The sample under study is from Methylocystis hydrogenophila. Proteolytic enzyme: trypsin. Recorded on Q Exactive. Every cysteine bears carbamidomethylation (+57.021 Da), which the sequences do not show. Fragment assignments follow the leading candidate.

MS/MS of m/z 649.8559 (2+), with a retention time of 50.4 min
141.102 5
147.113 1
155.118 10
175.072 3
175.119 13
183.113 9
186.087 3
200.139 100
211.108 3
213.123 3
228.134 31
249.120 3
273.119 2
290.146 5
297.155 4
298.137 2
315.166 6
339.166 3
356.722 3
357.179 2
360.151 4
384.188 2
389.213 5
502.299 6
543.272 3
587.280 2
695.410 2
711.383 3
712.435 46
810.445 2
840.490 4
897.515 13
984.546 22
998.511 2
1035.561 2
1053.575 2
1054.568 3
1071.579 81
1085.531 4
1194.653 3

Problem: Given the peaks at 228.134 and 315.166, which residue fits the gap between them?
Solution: With a residue mass of 87.032, serine (S) matches the gap of 87.032.

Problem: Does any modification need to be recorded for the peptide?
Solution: No, none.

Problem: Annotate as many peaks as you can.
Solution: SS internal at 175.072; y1+ at 175.119; GQ internal at 186.087; a2+ at 200.139; b2-NH3+ at 211.108; b2+ at 228.134; y2-NH3+ at 273.119; y2+ at 290.146; b3-H2O+ at 297.155; b3-NH3+ at 298.137; b3+ at 315.166; y6++ at 356.722; SSGQ internal at 360.151; b4-H2O+ at 384.188; y3+ at 389.213; y4+ at 502.299; b6+ at 587.280; y6-NH3+ at 695.410; y6+ at 712.435; y7+ at 840.490; y8+ at 897.515; y9+ at 984.546; y10-H2O+ at 1053.575; y10+ at 1071.579

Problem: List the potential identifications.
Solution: NISSGQPILVDR
Est. probability: 0.99

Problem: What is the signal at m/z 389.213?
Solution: Ion: y3+. m/z: 389.213. Corresponds to the last 3 residues (VDR), charge 1+.